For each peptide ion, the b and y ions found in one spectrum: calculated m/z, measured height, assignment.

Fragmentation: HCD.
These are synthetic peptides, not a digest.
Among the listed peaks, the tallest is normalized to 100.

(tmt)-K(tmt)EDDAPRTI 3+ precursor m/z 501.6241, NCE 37
132.10 5 y1
233.15 7 y2
294.22 5 b1++
358.74 8 b2++
416.25 34 b3++
473.77 100 b4++
486.30 9 y4
509.28 40 b5++
557.34 49 y5
557.81 4 b6++
672.37 17 y6
787.39 3 y7
916.44 2 y8
946.52 2 b4

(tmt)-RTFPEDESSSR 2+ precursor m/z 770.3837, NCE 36
175.12 44 y1
262.15 6 y2
349.18 3 y3
386.27 24 b1
436.22 38 y4
488.26 25 b6++
552.78 7 b7++
565.26 100 y5
596.30 5 b8++
634.39 7 b3
639.81 6 b9++
680.28 21 y6
683.33 16 b10++
860.48 15 b5
906.38 15 y8
975.51 82 b6
1053.45 19 y9
1104.55 15 b7
1154.50 36 y10

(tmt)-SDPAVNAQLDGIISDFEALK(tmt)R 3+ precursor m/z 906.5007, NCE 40
175.12 15 y1
317.20 9 b1
358.75 9 y4++
432.23 100 b2
496.81 24 y6++
529.28 9 b3
532.38 3 y2
554.32 3 y7++
597.84 4 y8++
600.32 66 b4
645.46 3 y3
654.38 8 y9++
699.39 43 b5
710.92 2 y10++
716.50 12 y4
739.43 20 y11++
796.95 2 y12++
813.43 28 b6
845.54 4 y5
853.49 2 y13++
884.47 20 b7
953.04 1 y15++
992.61 26 y6
1010.06 2 y16++
1012.53 16 b8
1107.64 7 y7
1125.61 2 b9
1143.64 3 y19++
1194.67 26 y8
1240.64 6 b10
1297.66 7 b11
1307.75 20 y9
1410.74 1 b12
1420.84 2 y10
1477.86 13 y11
1592.88 8 y12
1705.97 3 y13

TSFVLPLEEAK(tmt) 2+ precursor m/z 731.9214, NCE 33
189.09 2 b2
336.16 25 b3
376.28 17 y1
435.22 17 b4
447.31 14 y2
458.27 17 y6++
514.81 5 y7++
548.31 3 b5
576.36 12 y3
705.40 18 y4
818.48 6 y5
915.53 100 y6
1028.62 13 y7
1127.69 3 y8